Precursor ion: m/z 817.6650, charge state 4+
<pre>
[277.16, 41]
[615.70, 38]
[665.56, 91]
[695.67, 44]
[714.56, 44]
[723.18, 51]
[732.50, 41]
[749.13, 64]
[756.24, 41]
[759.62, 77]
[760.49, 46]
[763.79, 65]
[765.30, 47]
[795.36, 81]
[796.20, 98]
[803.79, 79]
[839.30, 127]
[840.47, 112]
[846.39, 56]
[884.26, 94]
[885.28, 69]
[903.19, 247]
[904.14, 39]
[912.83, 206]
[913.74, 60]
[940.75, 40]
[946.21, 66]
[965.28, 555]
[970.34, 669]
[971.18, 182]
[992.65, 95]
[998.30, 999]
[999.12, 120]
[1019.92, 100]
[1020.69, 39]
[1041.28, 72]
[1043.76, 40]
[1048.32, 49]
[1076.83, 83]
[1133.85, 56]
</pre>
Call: FEVGEGIQKQNVDFSAEVNQQIQEFQKK
Match probability: 99%
Modifications: none | Formula: C144H223N39O48 | Theoretical neutral mass: 3266.6208 Da | Bonds covered: 12 of 27 | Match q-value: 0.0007 | Species: Mesomycoplasma hyopneumoniae | Neutral mass: 3266.631 Da | Order not fixed by the main ion series: F1-E2, G4-E5, Q8-Q10, A16-E17, V18-K28
Annotation:
mz,ion
695.67,y11++
795.36,y13++
839.30,y14++
912.83,y15++
970.34,y16++
1019.92,y17++
1076.83,y18++
846.39,y21+++
884.26,y22+++
903.19,y23+++
965.28,y25+++
998.30,y26+++
277.16,b2
732.50,b7
665.56,b12++
796.20,b14++

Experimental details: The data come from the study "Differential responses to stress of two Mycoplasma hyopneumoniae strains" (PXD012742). Species in the dataset: Mesomycoplasma hyopneumoniae J and Mesomycoplasma hyopneumoniae 7448. Protein extracts TCA-acetone precipitated, urea solubilised, reduced, alkylated, trypsin digested, HLB desalted; nanoLC on PepMap C18 with Orbitrap Elite data-dependent top-15 MS/MS, two technical replicates per biological replicate. Conditions of this sample: strain: 7448; treatment: control (no stress). The proteins had been digested by trypsin. The fragmentation method was CID, and the measurements were made on LTQ Orbitrap Elite. The fragment scans are low resolution (about ±0.5 m/z).